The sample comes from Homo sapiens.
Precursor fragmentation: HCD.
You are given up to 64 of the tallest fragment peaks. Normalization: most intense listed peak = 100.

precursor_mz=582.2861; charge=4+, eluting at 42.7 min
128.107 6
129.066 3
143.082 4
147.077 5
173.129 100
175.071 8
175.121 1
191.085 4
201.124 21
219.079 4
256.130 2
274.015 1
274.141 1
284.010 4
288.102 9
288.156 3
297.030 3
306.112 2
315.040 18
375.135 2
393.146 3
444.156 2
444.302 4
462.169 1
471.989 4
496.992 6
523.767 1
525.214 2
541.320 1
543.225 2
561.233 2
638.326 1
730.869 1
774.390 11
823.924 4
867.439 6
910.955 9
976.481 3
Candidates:
  SISSMSSVSSVLDEKDDDRIR | almost certain
Mods: none
Chemical formula: C93H160N28O39S
Share of listed intensity explained: 77%
Measured neutral mass: 2325.115 Da
Order not shown by the fragments: S1-I2, S10-D13, E14-D18, R19-I20
Peak assignments: {"internal-SS-CO": 147.08, "a2": 173.13, "internal-SS": 175.07, "y1": 175.12, "internal-SM-CO": 191.09, "b2": 201.12, "internal-SM": 219.08, "internal-SSV-H2O": 256.13, "internal-SSV": 274.14, "internal-SSM-H2O": 288.10, "b3": 288.16, "internal-SSM": 306.11, "internal-SSMS": 393.15, "y3": 444.30, "y8(2+)": 523.77, "y4-H2O": 541.32, "y12(2+)": 730.87, "y13(2+)": 774.39, "y14(2+)": 823.92, "y15(2+)": 867.44, "y16(2+)": 910.96, "y17(2+)": 976.48}